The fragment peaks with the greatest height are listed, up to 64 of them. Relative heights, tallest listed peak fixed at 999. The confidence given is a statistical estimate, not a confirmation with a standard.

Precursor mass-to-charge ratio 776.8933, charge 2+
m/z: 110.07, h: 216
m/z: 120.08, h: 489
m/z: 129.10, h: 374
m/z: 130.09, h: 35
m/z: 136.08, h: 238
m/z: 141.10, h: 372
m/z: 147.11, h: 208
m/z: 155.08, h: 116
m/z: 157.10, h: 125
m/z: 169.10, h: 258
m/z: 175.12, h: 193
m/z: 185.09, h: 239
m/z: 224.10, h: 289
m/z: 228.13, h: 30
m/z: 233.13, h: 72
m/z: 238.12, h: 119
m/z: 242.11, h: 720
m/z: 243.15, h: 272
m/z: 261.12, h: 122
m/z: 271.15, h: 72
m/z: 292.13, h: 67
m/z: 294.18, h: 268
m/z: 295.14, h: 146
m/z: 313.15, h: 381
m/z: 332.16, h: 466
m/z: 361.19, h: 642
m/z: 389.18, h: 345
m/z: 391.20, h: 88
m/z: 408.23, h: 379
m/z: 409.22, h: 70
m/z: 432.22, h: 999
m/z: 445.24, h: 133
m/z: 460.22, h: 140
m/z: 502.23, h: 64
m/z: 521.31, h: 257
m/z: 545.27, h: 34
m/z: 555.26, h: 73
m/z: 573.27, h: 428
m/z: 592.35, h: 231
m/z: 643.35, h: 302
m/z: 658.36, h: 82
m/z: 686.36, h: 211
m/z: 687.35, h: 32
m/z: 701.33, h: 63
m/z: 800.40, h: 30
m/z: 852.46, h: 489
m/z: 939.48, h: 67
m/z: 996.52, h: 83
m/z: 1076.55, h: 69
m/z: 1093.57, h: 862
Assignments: [(147.11, "y1 +K"), (294.18, "y2 +F"), (408.23, "y3 +N"), (521.31, "y4 +I"), (592.35, "y5 +A"), (852.46, "y7 +PY"), (939.48, "y8 +S"), (996.52, "y9 +G"), (1093.57, "y10 +P"), (169.10, "b2 +AP"), (313.15, "b4 +SG"), (460.22, "b5 +F"), (701.33, "b8 +PGS"), (129.10, "y1-H2O"), (130.09, "y1-NH3"), (391.20, "y3-NH3"), (1076.55, "y10-NH3"), (238.12, "b3-H2O"), (295.14, "b4-H2O"), (141.10, "a2"), (228.13, "a3"), (432.22, "a5"), (155.08, "internal-PG"), (157.10, "internal-PS-CO"), (185.09, "internal-PS"), (224.10, "internal-PSG-H2O"), (233.13, "internal-PY-CO"), (242.11, "internal-PSG"), (261.12, "internal-PY"), (292.13, "internal-SGF"), (332.16, "internal-PYA"), (389.18, "internal-PSGF"), (445.24, "internal-PYAI"), (502.23, "internal-PGSPY"), (573.27, "internal-PGSPYA"), (120.08, "Imm-F"), (136.08, "Imm-Y")]
First choice: APSGFPGSPYAINFK
Match confidence: secure
Modified residues: none
Formula: C74H105N17O20
Share of listed intensity explained: 82%
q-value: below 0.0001
Observed mass: 1551.772 Da
Stretches of unproven order: A1-P2, S3-G4, P9-Y10

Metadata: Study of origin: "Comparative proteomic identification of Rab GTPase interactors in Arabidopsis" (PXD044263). The sample was taken from Arabidopsis thaliana. Recorded for this sample: strain: Col-0; material: roots; treatment: naphthyl acetic acid; dose: 5 µM; time: 3 days after treatment (17 days growth); medium: 0.3x Murashige and Skoog, 1% sucrose, liquid; extract: anti-GFP co-immunoprecipitation of crosslinked microsomes. Enzyme used for proteolysis: trypsin. Tandem mass spectra were obtained on Q Exactive.